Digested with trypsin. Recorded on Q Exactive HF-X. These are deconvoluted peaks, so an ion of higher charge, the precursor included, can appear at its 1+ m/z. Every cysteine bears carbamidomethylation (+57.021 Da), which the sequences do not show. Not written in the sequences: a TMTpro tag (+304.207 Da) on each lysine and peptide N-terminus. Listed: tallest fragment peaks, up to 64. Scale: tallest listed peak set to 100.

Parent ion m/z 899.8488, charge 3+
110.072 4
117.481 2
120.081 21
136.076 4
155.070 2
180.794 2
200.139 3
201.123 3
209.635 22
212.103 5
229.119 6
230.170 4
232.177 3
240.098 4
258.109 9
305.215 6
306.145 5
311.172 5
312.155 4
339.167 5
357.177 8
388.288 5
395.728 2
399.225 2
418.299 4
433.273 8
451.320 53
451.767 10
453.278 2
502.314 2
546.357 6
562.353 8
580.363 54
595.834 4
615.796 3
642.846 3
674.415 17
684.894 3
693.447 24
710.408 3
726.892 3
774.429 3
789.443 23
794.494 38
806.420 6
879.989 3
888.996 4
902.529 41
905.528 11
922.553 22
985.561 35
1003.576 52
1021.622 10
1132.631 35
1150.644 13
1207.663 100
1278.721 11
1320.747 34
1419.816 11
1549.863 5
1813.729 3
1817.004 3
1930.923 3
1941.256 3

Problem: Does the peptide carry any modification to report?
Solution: Negative.

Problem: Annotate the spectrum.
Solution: Imm-F at 120.081 | int(DL-CO) at 201.123 | int(DL) at 229.119 | int(EQ-H2O) at 240.098 | int(EQ) at 258.109 | intact tag at 305.215 | int(TFG) at 306.145 | int(LQD) at 357.177 | int(GLVE) at 399.225 | b1 at 433.273 | y1 at 451.320 | y6-H2O²⁺ at 502.314 | b2 at 546.357 | y2-H2O at 562.353 | y2 at 580.363 | b3 at 674.415 | y3 at 693.447 | b4 at 789.443 | y4 at 794.494 | b5 at 902.529 | y5-NH3 at 905.528 | y5 at 922.553 | b6-H2O at 985.561 | b6 at 1003.576 | y6 at 1021.622 | b7-H2O at 1132.631 | b7 at 1150.644 | b8 at 1207.663 | y8 at 1278.721 | b9 at 1320.747 | b10 at 1419.816

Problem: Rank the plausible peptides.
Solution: QLQDLTFGLVEQVQTLEK
Posterior probability: 99%
Runners-up: none found

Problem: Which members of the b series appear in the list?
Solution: b1, b2, b3, b4, b5, b6, b7, b8, b9 and b10.

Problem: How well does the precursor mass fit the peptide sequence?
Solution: Referenced to the computed m/z of 899.8488, the error is 0.0 ppm.

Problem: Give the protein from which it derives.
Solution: Protein PAXX (PAXX, A0A9F5IQT8), residues 26 to 43.

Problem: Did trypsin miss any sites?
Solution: None were missed.